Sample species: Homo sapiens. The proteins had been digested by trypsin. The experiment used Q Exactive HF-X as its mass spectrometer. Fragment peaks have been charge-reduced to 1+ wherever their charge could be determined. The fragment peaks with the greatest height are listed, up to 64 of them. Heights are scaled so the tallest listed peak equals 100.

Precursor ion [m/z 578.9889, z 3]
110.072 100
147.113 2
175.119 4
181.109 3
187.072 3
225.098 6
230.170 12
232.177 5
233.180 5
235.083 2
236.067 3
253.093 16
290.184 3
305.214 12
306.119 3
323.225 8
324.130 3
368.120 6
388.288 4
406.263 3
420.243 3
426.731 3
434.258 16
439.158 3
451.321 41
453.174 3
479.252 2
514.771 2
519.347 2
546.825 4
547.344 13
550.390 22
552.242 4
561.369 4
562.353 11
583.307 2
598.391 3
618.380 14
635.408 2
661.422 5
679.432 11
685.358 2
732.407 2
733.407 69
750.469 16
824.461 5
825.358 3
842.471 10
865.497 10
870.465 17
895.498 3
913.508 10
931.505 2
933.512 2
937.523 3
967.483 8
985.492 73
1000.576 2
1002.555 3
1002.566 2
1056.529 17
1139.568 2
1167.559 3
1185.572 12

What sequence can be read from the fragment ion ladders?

Converting the precursor at m/z 578.9889 (3+) to neutral mass gives 1733.945 Da.

y fragments, read from the C-terminus, starting with one water and one proton (19.018):
y1 451.321: +432.303 = K(+304.21)
y2 550.390: +99.069 = V
y3 679.432: +129.042 = E
y4 750.469: +71.037 = A
y5 865.497: +115.028 = D
y6 1002.555: +137.058 = H
Interval from the last y ion to the full peptide (MH+): 732.40 = a stretch that the mass alone does not identify

Series: b; read from: N-terminus; start: a proton (1.007):
b1 434.258: +433.251 = E with the terminal +304.21
b2 547.344: +113.086 = L/I
b3 618.380: +71.036 = A
b4 733.407: +115.027 = D
b5 870.465: +137.058 = H
b6 985.492: +115.027 = D
b7 1056.529: +71.037 = A
b8 1185.572: +129.043 = E
Step from the final b ion to the whole peptide (MH+ - H2O): 531.37 = a gap (could be K(+304.21) + V, in either order)

The peptide [TMTpro]-ELADHDAEVK[TMTpro] is the match, with a theoretical mass of 1733.945 Da. Caveat: nothing in these steps tells L from I.

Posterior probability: 99%
Identified fragments:
y1	451.321
y2	550.390
y3	679.432
y4	750.469
y5	865.497
y6	1002.555
b1	434.258
b2	547.344
b3	618.380
b4	733.407
b5	870.465
b6	985.492
b7	1056.529
b8	1185.572
y3-H2O	661.422
b5-H2O++	426.731
b6-H2O	967.483
b8-H2O	1167.559
a1	406.263
a2	519.347
a5	842.471
AD internal	187.072
DH-CO internal	225.098
DH internal	253.093
ADH internal	324.130
DHD internal	368.120
ADHD internal	439.158
HDAE internal	453.174
immonium H	110.072
whole tag	305.214